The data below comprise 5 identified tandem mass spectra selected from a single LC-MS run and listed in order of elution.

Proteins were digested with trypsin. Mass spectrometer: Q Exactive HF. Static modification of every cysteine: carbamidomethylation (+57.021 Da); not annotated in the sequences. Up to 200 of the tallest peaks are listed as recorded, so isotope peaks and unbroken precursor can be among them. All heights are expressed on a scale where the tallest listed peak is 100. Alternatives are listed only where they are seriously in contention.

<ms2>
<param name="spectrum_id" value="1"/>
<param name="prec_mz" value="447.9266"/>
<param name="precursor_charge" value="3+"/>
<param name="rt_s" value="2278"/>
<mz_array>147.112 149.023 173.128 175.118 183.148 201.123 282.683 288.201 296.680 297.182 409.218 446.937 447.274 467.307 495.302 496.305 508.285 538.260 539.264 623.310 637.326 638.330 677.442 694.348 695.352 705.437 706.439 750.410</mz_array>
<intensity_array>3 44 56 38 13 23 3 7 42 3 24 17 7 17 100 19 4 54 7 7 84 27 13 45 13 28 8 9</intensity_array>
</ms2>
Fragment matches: y(1) +R = 175.118, y(3) +AY = 409.218, y(4) +E = 538.260, y(5) +V = 637.326, y(6) +I = 750.410, y(9)++ +PAP = 508.285, b(5) = 495.302, b(6)++ +P = 296.680, b(7) +I = 705.437, a(5) = 467.307, a(7) = 677.442, b(6)++ 13C = 297.182, b(5) 13C = 496.305, y(4) 13C = 539.264, y(5) 13C = 638.330, b(7) 13C = 706.439
Top hit: GRIPAPIVEAYR
Probability correct: 0.99

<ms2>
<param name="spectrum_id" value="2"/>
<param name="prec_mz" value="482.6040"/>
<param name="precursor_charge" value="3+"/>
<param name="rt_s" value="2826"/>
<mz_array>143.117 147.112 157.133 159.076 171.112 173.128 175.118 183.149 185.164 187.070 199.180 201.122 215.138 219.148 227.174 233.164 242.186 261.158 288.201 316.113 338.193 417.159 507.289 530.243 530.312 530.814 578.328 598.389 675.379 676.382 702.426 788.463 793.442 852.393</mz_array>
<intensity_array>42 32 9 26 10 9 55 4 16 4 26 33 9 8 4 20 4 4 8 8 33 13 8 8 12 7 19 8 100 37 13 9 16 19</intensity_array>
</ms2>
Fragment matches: y(1) +K = 147.112, y(5) = 507.289, y(6) +A = 578.328, y(7) +P = 675.379, y(7)++ = 338.193, y(8) +I = 788.463, b(2) +TG = 159.076, b(4) +EE = 417.159, b(5) +I = 530.243, internal GE = 187.070, internal IK = 242.186, internal GEE = 316.113, y(7) 13C = 676.382
Top hit: TGEEIKIPAGFGVK
Probability correct: 0.99

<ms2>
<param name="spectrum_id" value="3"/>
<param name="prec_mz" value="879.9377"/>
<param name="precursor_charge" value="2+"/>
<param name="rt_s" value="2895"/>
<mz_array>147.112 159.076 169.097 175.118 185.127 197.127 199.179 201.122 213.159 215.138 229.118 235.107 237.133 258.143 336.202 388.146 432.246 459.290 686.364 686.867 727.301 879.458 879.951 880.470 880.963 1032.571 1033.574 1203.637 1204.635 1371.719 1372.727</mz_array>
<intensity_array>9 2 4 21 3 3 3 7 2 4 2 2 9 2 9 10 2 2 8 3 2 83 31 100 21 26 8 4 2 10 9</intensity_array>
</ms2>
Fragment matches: y(1) +K = 147.112, y(4) +AIQ = 459.290, y(9) = 1032.571, y(11) +GN = 1203.637, y(13) +PA = 1371.719, y(13)++ = 686.364, b(2) +TG = 159.076, b(5) +GGD = 388.146, b(9) = 727.301, y(2)-NH3 = 258.143, internal PA = 169.097, internal AI = 185.127, internal TL-H2O = 197.127, internal TL = 215.138, y(13)++ 13C = 686.867, y(9) 13C = 1033.574, y(11) 13C = 1204.635, y(13) 13C = 1372.727
Top hit: TGGGDPAGNPTLFDAIQK
Probability correct: 0.90

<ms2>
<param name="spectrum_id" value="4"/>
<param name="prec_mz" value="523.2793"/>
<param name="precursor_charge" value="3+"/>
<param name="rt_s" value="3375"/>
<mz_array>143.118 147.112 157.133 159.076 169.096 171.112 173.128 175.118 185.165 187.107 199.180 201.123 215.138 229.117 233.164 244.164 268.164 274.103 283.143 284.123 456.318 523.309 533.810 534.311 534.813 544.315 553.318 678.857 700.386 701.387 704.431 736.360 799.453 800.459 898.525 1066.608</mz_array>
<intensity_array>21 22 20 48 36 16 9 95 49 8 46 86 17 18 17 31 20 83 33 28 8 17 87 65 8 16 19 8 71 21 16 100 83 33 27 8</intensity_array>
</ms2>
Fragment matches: y(1) +R = 175.118, y(4) +HLQ = 553.318, y(5) +F = 700.386, y(6) +V = 799.453, y(7) +V = 898.525, y(9) +PA = 1066.608, y(9)++ = 533.810, b(2) +TG = 159.076, b(3) +D = 274.103, internal AV-CO = 143.118, internal PA = 169.096, internal AV = 171.112, internal DI-CO = 201.123, internal DI = 229.117, internal PAV = 268.164, internal DPA = 284.123, y(9)++ 13C = 534.311, y(9)++ 13C2 = 534.813, y(5) 13C = 701.387, y(6) 13C = 800.459
Top hit: TGDIDPAVVFHLQR
Probability correct: 0.99

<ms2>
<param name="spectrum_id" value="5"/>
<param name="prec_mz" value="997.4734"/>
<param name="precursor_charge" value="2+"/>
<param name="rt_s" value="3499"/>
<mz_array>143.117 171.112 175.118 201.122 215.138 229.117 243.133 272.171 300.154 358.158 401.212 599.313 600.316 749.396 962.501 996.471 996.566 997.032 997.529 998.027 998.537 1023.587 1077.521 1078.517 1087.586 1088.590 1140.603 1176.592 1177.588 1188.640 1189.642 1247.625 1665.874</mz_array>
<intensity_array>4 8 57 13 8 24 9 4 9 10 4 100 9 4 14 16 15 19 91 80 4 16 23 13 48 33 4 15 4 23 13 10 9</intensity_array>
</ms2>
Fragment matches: y(1) +R = 175.118, y(3) +PE = 401.212, y(5) +PT = 599.313, y(8) +SYI = 962.501, y(9) +D = 1077.521, y(10) +V = 1176.592, y(11) +A = 1247.625, b(2) +VE = 229.117, b(3) +E = 358.158, a(2) = 201.122, internal AV-CO = 143.117, internal AV = 171.112, internal EL-CO = 215.138, internal EL = 243.133, internal EAV = 300.154, y(5) 13C = 600.316, y(9) 13C = 1078.517, y(10) 13C = 1177.588
Top hit: VEELM[Oxidation]EAVDSYIPTPER
Probability correct: 0.99